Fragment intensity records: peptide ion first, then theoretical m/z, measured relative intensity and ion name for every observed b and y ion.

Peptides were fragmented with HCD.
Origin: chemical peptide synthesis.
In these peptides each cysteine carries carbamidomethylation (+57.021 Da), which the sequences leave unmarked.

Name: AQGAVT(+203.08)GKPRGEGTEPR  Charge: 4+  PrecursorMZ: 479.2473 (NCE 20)
200.1030 26 b2
201.1108 2 y3++
257.1244 1 b3
272.1717 10 y2
499.7543 2 y9++
529.6093 1 y13+++
548.2725 2 b15+++
553.2883 1 y14+++
559.2834 12 y5
572.2955 100 y15+++
592.3126 2 y11++
614.9817 3 y16+++

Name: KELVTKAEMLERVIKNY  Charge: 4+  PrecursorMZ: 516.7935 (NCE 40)
182.0812 100 y1
258.1448 18 b2
296.1241 36 y2
371.2289 18 b3
424.2191 27 y3
470.2973 23 b4
476.9341 5 b12+++
517.8033 5 y8++
532.2922 5 y13+++
537.3031 14 y4
565.3151 5 y14+++
571.3450 14 b5
583.3235 14 y9++
636.3715 5 y5
647.8448 9 y10++
683.3634 18 y11++
714.8976 5 b12++
747.4109 9 y12++
792.4727 5 y6
921.5153 9 y7
1034.5994 14 y8
1165.6398 9 y9

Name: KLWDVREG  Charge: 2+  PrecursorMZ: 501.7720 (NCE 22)
242.1863 22 b2
361.1830 4 y3
399.7347 3 b6++
428.2656 6 b3
460.2514 52 y4
464.2560 7 b7++
543.2925 38 b4
575.2784 18 y5
642.3610 2 b5
761.3577 100 y6
874.4418 77 y7

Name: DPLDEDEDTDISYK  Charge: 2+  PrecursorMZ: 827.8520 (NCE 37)
147.1128 40 y1
213.0870 100 b2
310.1761 45 y2
326.1711 64 b3
397.2082 87 y3
441.1980 36 b4
510.2922 43 y4
570.2406 13 b5
625.3192 14 y5
685.2675 5 b6
726.3668 25 y6
814.3101 7 b7
841.3938 17 y7
929.3370 6 b8
970.4364 16 y8
1030.3848 6 b9
1085.4634 21 y9
1214.5059 14 y10
1329.5328 33 y11
1442.6169 7 y12

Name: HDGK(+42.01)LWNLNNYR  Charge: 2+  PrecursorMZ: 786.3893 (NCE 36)
175.1190 24 y1
253.0931 100 b2
310.1146 9 b3
338.1823 8 y2
452.2252 19 y3
480.2201 43 b4
566.2681 12 y4
593.3042 22 b5
679.3522 20 y5
779.3835 6 b6
793.3951 36 y6
893.4265 6 b7
979.4744 70 y7
1092.5585 49 y8
1262.6641 15 y9
1319.6855 80 y10
1434.7124 58 y11

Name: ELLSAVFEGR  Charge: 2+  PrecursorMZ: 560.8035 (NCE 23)
175.1190 9 y1
232.1404 10 y2
243.1339 59 b2
356.2180 20 b3
361.1830 14 y3
383.1981 11 y7++
439.7402 38 y8++
443.2500 15 b4
496.2822 33 y9++
508.2514 91 y4
514.2871 14 b5
607.3198 100 y5
613.3555 10 b6
678.3569 55 y6
765.3890 92 y7
878.4730 42 y8

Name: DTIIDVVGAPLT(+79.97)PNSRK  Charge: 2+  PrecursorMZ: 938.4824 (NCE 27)
147.1128 8 y1
217.0819 8 b2
330.1660 32 b3
443.2500 18 b4
558.2770 39 b5
601.3416 74 y5
657.3454 56 b6
659.8476 15 y12++
717.3610 12 y13++
756.4138 29 b7
813.4352 28 b8
880.9689 20 y16++
884.4724 36 b9
992.4925 100 y8
1063.5295 18 y9
1120.5510 83 y10
1219.6195 35 y11
1318.6879 19 y12
1433.7148 19 y13

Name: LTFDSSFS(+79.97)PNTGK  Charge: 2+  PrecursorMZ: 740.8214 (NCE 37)
147.1128 9 y1
204.1343 15 y2
215.1390 37 b2
305.1819 26 y3
419.2249 10 y4
477.2344 4 b4
516.2776 100 y5
564.2664 1 b5
651.2985 2 b6
683.2760 7 y6
830.3444 4 y7
917.3765 6 y8
1004.4084 18 y9
1119.4354 7 y10
1266.5038 2 y11

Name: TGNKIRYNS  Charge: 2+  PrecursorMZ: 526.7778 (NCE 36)
106.0499 14 y1
159.0764 25 b2
273.1194 8 b3
390.7218 22 y6++
447.7432 18 y7++
474.2565 12 b8++
476.2540 13 y8++
539.2573 47 y4
652.3413 100 y5
780.4363 62 y6
894.4792 28 y7
951.5007 12 y8

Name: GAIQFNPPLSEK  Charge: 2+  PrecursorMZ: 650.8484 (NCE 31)
129.0659 2 b2
147.1128 4 y1
242.1499 32 b3
335.6921 1 y6++
363.1874 10 y3
370.2085 5 b4
476.2715 1 y4
517.2769 4 b5
530.2771 1 y9++
573.3243 12 y5
631.3198 2 b6
670.3770 100 y6
784.4199 29 y7
931.4883 34 y8
1059.5470 10 y9

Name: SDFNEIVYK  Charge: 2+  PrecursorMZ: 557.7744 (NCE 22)
147.1128 23 y1
203.0663 57 b2
310.1761 42 y2
350.1347 11 b3
409.2445 27 y3
456.7449 59 y7++
464.1776 4 b4
514.2584 5 y8++
522.3286 21 y4
593.2202 9 b5
651.3712 24 y5
706.3043 6 b6
765.4141 59 y6
805.3727 8 b7
912.4825 100 y7
968.4360 4 b8
1027.5095 7 y8

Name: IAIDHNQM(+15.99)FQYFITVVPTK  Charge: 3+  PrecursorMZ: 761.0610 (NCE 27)
147.1128 6 y1
185.1284 16 b2
248.1605 5 y2
298.2125 2 b3
345.2133 100 y3
379.2445 3 y7++
396.7036 7 b7++
413.2395 1 b4
444.2816 28 y4
452.7787 2 y8++
470.2213 25 b8++
534.3104 1 y9++
543.3501 18 y5
543.7555 16 b9++
550.2984 3 b5
607.7848 60 b10++
644.3978 67 y6
664.3413 4 b6
689.3165 53 b11++
757.4818 60 y7
762.8506 12 b12++
792.3999 12 b7
819.3927 3 b13++
869.9165 5 b14++
904.5502 50 y8
939.4353 24 b8
992.4853 2 y16++
1049.0273 7 y17++
1067.6135 41 y9
1084.5459 4 y18++
1086.5037 15 b9
1195.6721 8 y10
1214.5623 19 b10
1342.7406 3 y11
1377.6256 8 b11
1524.6940 3 b12